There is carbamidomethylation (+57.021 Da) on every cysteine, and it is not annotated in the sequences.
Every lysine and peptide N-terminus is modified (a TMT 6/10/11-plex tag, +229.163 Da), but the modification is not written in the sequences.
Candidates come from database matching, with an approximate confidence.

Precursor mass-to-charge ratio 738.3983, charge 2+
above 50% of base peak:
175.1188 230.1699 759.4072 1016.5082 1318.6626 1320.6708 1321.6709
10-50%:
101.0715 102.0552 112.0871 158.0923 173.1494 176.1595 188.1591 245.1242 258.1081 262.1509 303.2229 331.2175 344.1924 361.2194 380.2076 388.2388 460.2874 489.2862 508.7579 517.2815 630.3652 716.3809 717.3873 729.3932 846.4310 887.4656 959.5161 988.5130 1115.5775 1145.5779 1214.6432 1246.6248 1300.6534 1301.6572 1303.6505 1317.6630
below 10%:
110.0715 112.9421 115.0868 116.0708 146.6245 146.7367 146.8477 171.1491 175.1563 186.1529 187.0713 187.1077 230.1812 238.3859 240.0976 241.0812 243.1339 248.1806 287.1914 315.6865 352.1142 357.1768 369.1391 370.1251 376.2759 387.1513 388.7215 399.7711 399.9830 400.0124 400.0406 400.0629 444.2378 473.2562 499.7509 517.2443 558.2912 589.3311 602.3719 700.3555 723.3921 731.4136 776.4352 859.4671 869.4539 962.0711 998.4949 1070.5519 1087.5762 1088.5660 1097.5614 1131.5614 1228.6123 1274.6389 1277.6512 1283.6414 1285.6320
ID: TGELEQEVVSR 99%
Mods: only the fixed ones
Chemical formula: C59[13C]4H107N16[15N]O23
Matched intensity: 64%
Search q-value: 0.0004
From protein: Drebrin-like protein (Dbnl, Q9JHL4)
Position in protein: 240-250
Organism: Rattus norvegicus
Identified fragments: imm(Q) at 101.0715 | imm(E) at 102.0552 | imm(R-NH3) at 112.0871 | y1-NH3 at 158.0923 | y1 at 175.1188 | internal-GE at 187.0713 | internal-VS at 187.1077 | tag ion at 230.1699 | internal-EQ-H2O at 240.0976 | internal-EL at 243.1339 | y2-NH3 at 245.1242 | internal-EQ at 258.1081 | y2 at 262.1509 | a1 at 303.2229 | b1 at 331.2175 | y3-NH3 at 344.1924 | internal-QEV at 357.1768 | y3 at 361.2194 | internal-EQE-H2O at 369.1391 | internal-EQE at 387.1513 | b2 at 388.2388 | y4 at 460.2874 | a3 at 489.2862 | b3 at 517.2815 | y5 at 589.3311 | a4 at 602.3719 | b4 at 630.3652 | y6-NH3 at 700.3555 | y6 at 717.3873 | parent-H2O++ at 729.3932 | a5 at 731.4136 | b5 at 759.4072 | y7 at 846.4310 | a6 at 859.4671 | b6-H2O at 869.4539 | b6 at 887.4656 | y8 at 959.5161 | a7 at 988.5130 | b7-H2O at 998.4949 | b7 at 1016.5082 | y9-H2O at 1070.5519 | a8 at 1087.5762 | y9 at 1088.5660 | b8-H2O at 1097.5614 | b8 at 1115.5775 | y10 at 1145.5779 | b9 at 1214.6432

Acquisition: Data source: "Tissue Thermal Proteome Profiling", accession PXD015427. Sample species: Rattus norvegicus. The proteins were cleaved with trypsin. Measured on Q Exactive (HCD).